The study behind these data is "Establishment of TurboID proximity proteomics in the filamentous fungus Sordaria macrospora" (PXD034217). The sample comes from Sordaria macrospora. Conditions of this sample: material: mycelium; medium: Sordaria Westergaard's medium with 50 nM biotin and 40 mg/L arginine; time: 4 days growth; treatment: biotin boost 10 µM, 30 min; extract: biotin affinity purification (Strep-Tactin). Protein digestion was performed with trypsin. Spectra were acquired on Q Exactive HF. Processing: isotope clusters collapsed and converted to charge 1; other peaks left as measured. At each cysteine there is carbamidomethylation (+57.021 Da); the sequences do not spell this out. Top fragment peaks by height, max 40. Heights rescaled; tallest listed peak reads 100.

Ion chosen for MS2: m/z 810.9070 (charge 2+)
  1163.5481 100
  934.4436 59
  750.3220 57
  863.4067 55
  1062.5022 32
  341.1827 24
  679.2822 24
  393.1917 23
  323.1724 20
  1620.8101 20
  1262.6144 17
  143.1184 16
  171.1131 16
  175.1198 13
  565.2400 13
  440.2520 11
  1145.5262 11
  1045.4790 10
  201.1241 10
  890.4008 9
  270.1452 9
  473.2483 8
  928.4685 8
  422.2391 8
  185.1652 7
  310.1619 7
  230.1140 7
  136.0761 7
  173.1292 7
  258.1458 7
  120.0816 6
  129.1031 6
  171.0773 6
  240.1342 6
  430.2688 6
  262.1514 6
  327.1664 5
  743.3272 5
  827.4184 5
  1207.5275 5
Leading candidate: GISTVTQAIANGDMSR (0.99)
Mods: none
Elemental formula: C65H113N21O25S
Theoretical neutral mass: 1619.7937 Da
Precursor mass error: +3.5 ppm
Intensity explained: 79%
Cleavages seen: 13 of 15
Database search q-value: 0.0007
Source protein: histidine kinase (SMACR_00616, A0A8S8ZHC5)
Position in protein: 557-572
Species: Sordaria macrospora
Observed mass: 1619.799 Da
Marked peaks: 1163.5481 [y11], 934.4436 [y9], 750.3220 [y7], 863.4067 [y8], 1062.5022 [y10], 341.1827 [b4-H2O], 679.2822 [y6], 393.1917 [y3], 1620.8101 [prec], 1262.6144 [y12], 143.1184 [a2], 171.1131 [b2], 175.1198 [y1], 565.2400 [y5], 440.2520 [b5-H2O], 1045.4790 [y10-NH3], 201.1241 [internal IS], 230.1140 [internal TQ], 173.1292 [internal IS-CO], 258.1458 [b3], 240.1342 [b3-H2O], 262.1514 [y2]